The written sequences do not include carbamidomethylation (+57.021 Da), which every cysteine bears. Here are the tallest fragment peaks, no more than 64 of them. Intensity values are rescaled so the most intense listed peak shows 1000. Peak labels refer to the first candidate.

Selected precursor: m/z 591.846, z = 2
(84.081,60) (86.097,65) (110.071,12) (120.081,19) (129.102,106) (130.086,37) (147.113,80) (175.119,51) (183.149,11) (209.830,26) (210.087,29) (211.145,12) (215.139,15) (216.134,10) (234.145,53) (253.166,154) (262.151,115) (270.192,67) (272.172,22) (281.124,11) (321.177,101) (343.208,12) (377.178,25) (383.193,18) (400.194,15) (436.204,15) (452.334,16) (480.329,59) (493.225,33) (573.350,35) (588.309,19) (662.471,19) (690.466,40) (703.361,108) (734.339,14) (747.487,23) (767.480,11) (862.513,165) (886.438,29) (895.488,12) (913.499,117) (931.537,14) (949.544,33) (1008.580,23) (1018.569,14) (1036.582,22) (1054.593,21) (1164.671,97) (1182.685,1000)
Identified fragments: 147.113 is y1 | 234.145 is y2 | 321.177 is y3 | 436.204 is y4 | 493.225 is y5 | 703.361 is y7 | 913.499 is y9 | 270.192 is b2 | 480.329 is b4 | 690.466 is b6 | 747.487 is b7 | 862.513 is b8 | 949.544 is b9 | 1036.582 is b10 | 129.102 is y1-18 | 130.086 is y1-17 | 216.134 is y2-18 | 895.488 is y9-18 | 253.166 is b2-17 | 931.537 is b9-18 | 1018.569 is b10-18 | 452.334 is a4 | 662.471 is a6 | 1008.580 is a10 | 1182.685 is prec | 183.149 is internal-PL-28 | 211.145 is internal-PL | 383.193 is internal-PLGD | 84.081 is imm. K-17 | 86.097 is imm. L/I
Peptide call: LRPLPLGDSSK (prob. 0.99)
Molecular formula: C52H91N15O16 | Explained intensity: 81% | Cleavages seen: 7 of 10 | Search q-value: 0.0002 | Species: Candidatus Nitrosocaldus | Residues the ladder does not order: L1-R2, P3-L4, P5-L6

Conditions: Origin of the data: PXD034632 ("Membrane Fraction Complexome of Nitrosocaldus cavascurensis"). Derived from Candidatus Nitrosocaldus cavascurensis. Protease: trypsin. Data were collected on Q Exactive HF. Fragment peaks have been charge-reduced to 1+ wherever their charge could be determined.